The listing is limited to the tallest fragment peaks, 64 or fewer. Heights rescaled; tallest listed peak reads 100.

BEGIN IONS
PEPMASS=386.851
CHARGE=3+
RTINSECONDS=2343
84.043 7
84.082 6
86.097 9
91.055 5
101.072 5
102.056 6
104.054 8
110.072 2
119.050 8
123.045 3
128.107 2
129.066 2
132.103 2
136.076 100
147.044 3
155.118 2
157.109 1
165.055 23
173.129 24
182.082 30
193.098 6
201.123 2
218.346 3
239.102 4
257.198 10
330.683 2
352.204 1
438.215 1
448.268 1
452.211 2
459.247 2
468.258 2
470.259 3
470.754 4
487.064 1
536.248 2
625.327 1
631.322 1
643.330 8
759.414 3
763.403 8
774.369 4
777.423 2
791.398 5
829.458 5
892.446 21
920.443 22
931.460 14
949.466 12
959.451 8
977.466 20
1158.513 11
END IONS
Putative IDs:
#1 RYRPSMEGY | almost certain, 99%
Calculated mass: 1157.5288 Da | Share of listed intensity explained: 60% | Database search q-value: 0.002 | Protein match: Catenin delta-1 (CTNND1, O60716) | Location: 240-248 | Precursor neutral mass: 1157.531 Da
Peak annotations:
  102.056 Imm-E
  104.054 Imm-M
  136.076 Imm-Y
  182.082 y1
  239.102 y2
  330.683 b5++
  452.211 b7-NH3++
  459.247 b3-NH3
  643.330 b5-NH3
  763.403 a6
  774.369 b6-NH3
  791.398 b6
  892.446 a7
  920.443 b7
  949.466 a8
  959.451 b8-H2O
  977.466 b8

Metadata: Organism of origin: Homo sapiens. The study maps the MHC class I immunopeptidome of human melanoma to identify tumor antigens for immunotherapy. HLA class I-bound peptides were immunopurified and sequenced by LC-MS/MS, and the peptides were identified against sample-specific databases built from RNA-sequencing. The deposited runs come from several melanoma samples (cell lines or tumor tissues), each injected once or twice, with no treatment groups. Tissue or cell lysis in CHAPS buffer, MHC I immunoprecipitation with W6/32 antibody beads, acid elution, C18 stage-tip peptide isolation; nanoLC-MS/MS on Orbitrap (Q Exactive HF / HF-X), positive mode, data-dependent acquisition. Sample conditions: extract: MHC class I immunoprecipitated peptides. Protease: none.